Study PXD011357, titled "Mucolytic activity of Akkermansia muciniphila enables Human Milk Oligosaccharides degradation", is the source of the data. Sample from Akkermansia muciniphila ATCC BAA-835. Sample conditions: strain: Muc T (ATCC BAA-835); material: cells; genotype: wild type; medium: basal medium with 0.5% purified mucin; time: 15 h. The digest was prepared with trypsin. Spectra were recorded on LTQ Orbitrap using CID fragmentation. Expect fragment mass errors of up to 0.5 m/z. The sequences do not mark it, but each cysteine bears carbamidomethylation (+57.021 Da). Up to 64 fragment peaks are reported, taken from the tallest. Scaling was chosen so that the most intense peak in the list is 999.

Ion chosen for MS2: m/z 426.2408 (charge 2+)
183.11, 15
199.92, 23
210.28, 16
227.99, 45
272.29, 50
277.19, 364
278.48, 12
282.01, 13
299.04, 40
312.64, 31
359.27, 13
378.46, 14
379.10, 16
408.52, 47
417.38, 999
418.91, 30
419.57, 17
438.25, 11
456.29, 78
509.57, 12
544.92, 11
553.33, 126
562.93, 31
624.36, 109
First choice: QVAPPSPR - 0.99
Modifications: none
Theoretical neutral mass: 850.4661 Da
Precursor error: +1.1 ppm
Share of listed intensity explained: 85%
Bond coverage: 5 of 7
Protein: Formate acetyltransferase (Amuc_1543, B2ULH7)
Precursor neutral mass: 850.467 Da
Order not shown by the fragments: Q1-V2, P7-R8
Marked peaks:
183.11, 15 ?
199.92, 23 ?
210.28, 16 ?
227.99, 45 ?
272.29, 50 y2
277.19, 364 y5^2
278.48, 12 ?
282.01, 13 ?
299.04, 40 b3
312.64, 31 y6^2
359.27, 13 y3
378.46, 14 ?
379.10, 16 ?
408.52, 47 ?
417.38, 999 parent-18^2
418.91, 30 ?
419.57, 17 ?
438.25, 11 ?
456.29, 78 y4
509.57, 12 ?
544.92, 11 ?
553.33, 126 y5
562.93, 31 ?
624.36, 109 y6